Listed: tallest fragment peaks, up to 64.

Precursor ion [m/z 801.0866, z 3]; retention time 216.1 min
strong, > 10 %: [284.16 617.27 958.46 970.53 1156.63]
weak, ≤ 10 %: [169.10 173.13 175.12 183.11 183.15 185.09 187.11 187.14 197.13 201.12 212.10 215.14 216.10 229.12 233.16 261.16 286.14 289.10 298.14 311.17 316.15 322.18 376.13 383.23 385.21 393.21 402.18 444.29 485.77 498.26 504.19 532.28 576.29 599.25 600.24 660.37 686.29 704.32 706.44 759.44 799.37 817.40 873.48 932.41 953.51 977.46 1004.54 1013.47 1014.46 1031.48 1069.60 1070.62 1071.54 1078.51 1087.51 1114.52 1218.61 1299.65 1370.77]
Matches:
* SQC(cam)QISLDVTLSVPNVSEGIVR (confident, 99%)
Modifications: carbamidomethylation on C3 | Molecular formula: C101H173N29O36S | Theoretical neutral mass: 2400.2319 Da | Organism: Homo sapiens
Ion assignments: internal SV-H2O (169.10) | internal IS-CO (173.13) | y1 (175.12) | internal IS-H2O (183.11) | internal SV (187.11) | internal TL-CO (187.14) | internal VP (197.13) | internal IS (201.12) | internal PN (212.10) | internal TL (215.14) | b2 (216.10) | internal LD (229.12) | internal SVP (284.16) | internal QC(cam) (289.10) | internal SLD-H2O (298.14) | internal VPN (311.17) | internal SLD (316.15) | y6-NH3²⁺ (322.18) | b3 (376.13) | internal C(cam)QI (402.18) | y4 (444.29) | y9²⁺ (485.77) | b4 (504.19) | b5-NH3 (600.24) | b5 (617.27) | y6 (660.37) | b6-H2O (686.29) | y7 (759.44) | b7-H2O (799.37) | y8 (873.48) | b8 (932.41) | y9-NH3 (953.51) | y9 (970.53) | b9-H2O (1013.47) | b9-NH3 (1014.46) | b9 (1031.48) | y10 (1069.60) | b10-H2O (1114.52) | y11 (1156.63) | y13 (1370.77)

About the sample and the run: The sample derives from Homo sapiens. Digestion enzyme: trypsin. These are HCD spectra.